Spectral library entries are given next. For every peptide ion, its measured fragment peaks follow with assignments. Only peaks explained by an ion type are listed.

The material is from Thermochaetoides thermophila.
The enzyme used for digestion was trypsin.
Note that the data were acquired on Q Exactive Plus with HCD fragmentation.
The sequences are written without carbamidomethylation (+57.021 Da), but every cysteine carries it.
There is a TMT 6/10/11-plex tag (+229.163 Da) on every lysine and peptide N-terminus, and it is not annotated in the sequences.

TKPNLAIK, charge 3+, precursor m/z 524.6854
230.170	100	whole tag
331.217	17	b1+
344.741	64	b2++
376.275	97	y1+
450.288	47	b4++
489.359	64	y2+
506.831	67	b5++
518.680	32	precursor-H2O+++
519.011	68	precursor-NH3+++
542.349	92	b6++
560.396	73	y3+
598.890	41	b7++
621.419	29	y7++
673.478	19	y4+
688.477	22	b2+
787.524	9	y5+
884.576	88	y6+
1083.699	17	b6+
Reliability: 99%